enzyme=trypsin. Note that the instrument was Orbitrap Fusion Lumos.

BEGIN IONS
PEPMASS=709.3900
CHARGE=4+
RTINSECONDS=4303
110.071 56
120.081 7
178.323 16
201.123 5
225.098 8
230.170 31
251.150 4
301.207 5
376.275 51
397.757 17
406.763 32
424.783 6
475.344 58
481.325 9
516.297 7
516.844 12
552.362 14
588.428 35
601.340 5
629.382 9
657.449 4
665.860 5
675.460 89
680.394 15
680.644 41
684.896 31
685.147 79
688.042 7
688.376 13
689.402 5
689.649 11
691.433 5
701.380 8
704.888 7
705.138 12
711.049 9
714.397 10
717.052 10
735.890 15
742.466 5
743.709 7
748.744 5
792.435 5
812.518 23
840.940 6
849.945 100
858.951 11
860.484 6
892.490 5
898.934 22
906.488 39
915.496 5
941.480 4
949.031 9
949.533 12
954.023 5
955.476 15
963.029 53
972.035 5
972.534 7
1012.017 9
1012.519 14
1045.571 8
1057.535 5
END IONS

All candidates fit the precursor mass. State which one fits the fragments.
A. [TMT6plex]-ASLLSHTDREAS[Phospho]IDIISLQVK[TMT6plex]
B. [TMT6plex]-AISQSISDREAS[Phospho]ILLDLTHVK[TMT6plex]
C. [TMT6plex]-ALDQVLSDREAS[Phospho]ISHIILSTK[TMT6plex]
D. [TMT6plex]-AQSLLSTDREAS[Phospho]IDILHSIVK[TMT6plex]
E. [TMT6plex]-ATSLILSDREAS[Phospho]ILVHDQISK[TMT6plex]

[TMT6plex]-AQSLLSTDREAS[Phospho]IDILHSIVK[TMT6plex], candidate D. b and y ions with a match: 3 for A, 4 for B, 3 for C, 17 for D and 3 for E.

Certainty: firm
Fragment ions: 376.275 y1, 475.344 y2, 588.428 y3, 675.460 y4, 812.518 y5, 406.763 y5(2+), 301.207 b1, 516.297 b3, 629.382 b4, 742.466 b5, 1045.571 b8, 601.340 b9(2+), 665.860 b10(2+), 701.380 b11(2+), 898.934 b14(2+), 955.476 b15(2+), 1012.017 b16(2+), 657.449 y4-H2O, 397.757 y5-H2O(2+), 735.890 b12-H3PO4(2+), 792.435 b13-H3PO4(2+), 849.945 b14-H3PO4(2+), 906.488 b15-H3PO4(2+), 963.029 b16-H3PO4(2+), 684.896 precursor-H3PO4(4+), 704.888 precursor-H2O(4+), 705.138 precursor-NH3(4+), 201.123 SL internal, 225.098 HS internal, 251.150 LH internal, 110.071 Imm-H, 230.170 intact tag, 685.147 precursor-H3PO4(4+)+i, 1012.519 b16(2+)+i